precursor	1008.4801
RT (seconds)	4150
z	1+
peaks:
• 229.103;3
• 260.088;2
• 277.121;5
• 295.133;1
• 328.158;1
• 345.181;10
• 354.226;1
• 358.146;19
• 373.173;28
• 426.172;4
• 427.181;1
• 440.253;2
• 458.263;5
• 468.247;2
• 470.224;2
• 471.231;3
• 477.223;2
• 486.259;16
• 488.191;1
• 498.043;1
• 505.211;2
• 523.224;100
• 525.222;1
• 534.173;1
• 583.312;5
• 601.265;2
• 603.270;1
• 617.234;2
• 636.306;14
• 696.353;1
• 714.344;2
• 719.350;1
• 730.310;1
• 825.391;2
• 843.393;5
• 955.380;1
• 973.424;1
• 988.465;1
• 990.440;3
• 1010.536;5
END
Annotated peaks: 229.103 (internal PM); 260.088 (b3); 277.121 (y2-H2O); 295.133 (y2); 345.181 (a4); 358.146 (internal PME); 373.173 (b4); 426.172 (y3); 427.181 (y3 isotope); 458.263 (a5); 468.247 (b5-H2O); 471.231 (internal IPME); 486.259 (b5); 505.211 (y4-H2O); 523.224 (y4); 583.312 (b6); 636.306 (y5); 696.353 (b7-H2O); 714.344 (b7); 825.391 (b8-H2O); 843.393 (b8)
Suggested sequence: DSGIIPMEF 99%
Chemical formula: C45H69N9O15S | Calculated mass: 1007.4634 Da | Error: +9.4 ppm | Backbone bonds with an ion: 6 of 8 | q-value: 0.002 | Source protein: ATP-citrate synthase (ACLY, P53396) | Measured neutral mass: 1007.473 Da | Residues whose order the peaks leave open: D1-G3

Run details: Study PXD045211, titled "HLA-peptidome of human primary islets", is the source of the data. The sample originates from Homo sapiens. The study asks how interferon-alpha changes the HLA class I peptide repertoire presented by pancreatic beta cells, relevant to type 1 diabetes. This dataset holds the validation arm: HLA-I-bound peptides eluted from untreated primary human islet preparations from two non-diabetic donors, each injected twice. No protease was used to prepare these peptides. For these measurements the instrument was timsTOF SCP.